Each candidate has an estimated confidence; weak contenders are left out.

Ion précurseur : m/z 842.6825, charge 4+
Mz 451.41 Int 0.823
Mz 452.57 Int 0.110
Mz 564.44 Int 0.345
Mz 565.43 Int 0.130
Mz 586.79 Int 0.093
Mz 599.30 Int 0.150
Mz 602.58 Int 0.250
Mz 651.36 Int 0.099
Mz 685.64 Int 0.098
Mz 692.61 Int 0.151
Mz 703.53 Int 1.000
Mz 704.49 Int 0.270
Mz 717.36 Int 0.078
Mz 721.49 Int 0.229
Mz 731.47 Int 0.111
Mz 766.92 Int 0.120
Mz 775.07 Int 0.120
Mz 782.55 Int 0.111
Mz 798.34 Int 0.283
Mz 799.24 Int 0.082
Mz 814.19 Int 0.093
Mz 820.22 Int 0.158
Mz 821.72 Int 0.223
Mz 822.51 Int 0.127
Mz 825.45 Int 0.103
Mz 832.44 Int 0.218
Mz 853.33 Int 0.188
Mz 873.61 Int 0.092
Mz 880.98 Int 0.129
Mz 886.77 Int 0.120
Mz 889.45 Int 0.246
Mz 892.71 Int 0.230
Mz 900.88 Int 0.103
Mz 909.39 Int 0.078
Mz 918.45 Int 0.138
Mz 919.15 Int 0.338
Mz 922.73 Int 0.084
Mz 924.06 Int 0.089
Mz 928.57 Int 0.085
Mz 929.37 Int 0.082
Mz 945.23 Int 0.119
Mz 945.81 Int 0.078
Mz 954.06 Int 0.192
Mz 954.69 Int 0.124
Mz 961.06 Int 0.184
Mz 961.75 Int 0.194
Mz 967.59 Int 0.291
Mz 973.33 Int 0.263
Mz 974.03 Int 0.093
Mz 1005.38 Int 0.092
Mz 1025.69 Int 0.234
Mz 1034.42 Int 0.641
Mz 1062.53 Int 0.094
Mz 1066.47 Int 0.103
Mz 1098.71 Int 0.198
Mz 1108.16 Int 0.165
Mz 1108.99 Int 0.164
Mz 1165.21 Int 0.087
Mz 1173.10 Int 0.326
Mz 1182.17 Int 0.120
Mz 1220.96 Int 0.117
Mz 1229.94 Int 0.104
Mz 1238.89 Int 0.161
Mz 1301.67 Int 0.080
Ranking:
1. [TMTpro]-ALLTPQDEEC[Carbamidomethyl]ADGDTEVDVIAEQLK[TMTpro] (0.99)
Mods: a TMTpro tag on the N-terminus, carbamidomethylation on C10 and a TMTpro tag on K25
Molecular formula: C131[13C]14H237N31[15N]4O53S
Backbone bonds with an ion: 14 of 24
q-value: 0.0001
Protein match: DmX-like protein 2 (Dmxl2, Q8BPN8)
Protein positions: 2014-2038
Observed mass: 3366.701 Da
Residues the ladder does not order: A1-L3, P5-Q6, D7-E8, A11-G13, D14-T15, E16-V19
Fragment ions: 451.41 y1, 564.44 y2, 692.61 y3, 821.72 y4, 892.71 y5, 954.06 y15²⁺, 1034.42 y16²⁺, 1098.71 y17²⁺, 1220.96 y19²⁺, 602.58 b3, 703.53 b4, 928.57 b6, 853.33 b13²⁺, 961.06 b15²⁺, 1182.17 b19²⁺, 1238.89 b20²⁺, 909.39 y14-H2O²⁺, 685.64 b4-H2O, 1173.10 b19-H2O²⁺ or b8, 452.57 y1 iso1, 565.43 y2 iso1, 704.49 b4 iso1

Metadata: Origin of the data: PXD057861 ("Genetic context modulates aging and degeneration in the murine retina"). Sample origin: Mus musculus. The sample: material: retina; mixed conditions: nine mouse strains at 4, 12 and 18 months, both sexes, plus pooled carrier channel. The proteins had been digested by trypsin. Instrument: Orbitrap Eclipse; fragmentation: CID. Fragment tolerance: 0.5 m/z.